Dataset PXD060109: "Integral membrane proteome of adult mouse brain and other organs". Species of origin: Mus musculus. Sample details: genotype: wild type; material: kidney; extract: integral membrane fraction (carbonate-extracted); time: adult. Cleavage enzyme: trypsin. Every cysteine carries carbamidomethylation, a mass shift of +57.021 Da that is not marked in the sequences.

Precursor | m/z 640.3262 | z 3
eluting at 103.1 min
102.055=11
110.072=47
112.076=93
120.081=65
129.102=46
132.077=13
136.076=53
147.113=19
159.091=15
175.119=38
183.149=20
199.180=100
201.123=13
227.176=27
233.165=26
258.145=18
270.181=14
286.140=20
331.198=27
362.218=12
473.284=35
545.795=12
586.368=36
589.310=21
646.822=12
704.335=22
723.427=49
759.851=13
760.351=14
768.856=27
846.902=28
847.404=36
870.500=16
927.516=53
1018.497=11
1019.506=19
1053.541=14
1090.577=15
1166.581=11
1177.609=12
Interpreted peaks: y1 (175.119), y4 (473.284), y5 (586.368), y6 (723.427), y6 2+ (362.218), y7 (870.500), y8 (927.516), y9 (1090.577), y9 2+ (545.795), y10 (1177.609), y10 2+ (589.310), y11 2+ (646.822), y12 2+ (704.335), y13 2+ (768.856), y14 2+ (846.902), b2 (227.176), y13-H2O 2+ (759.851), y13-NH3 2+ (760.351), a2 (199.180), internal K[Formyl]E-CO (258.145), internal LK[Formyl] (270.181), internal K[Formyl]E (286.140), E immonium (102.055), H immonium (110.072), F immonium (120.081), Y immonium (136.076), y14 2+ M+1 (847.404)
Sequences that fit:
1. LLK[Formyl]EDDSYGFHLNAIR | probable
PTMs: formylation on K3 | Molecular formula: C86H131N23O27 | Calculated monoisotopic mass: 1917.9585 Da | Bonds covered: 12 of 15 | From protein: Na(+)/H(+) exchange regulatory cofactor NHE-RF3 (Pdzk1, Q9JIL4) | Location: 381-396 | Neutral mass: 1917.957 Da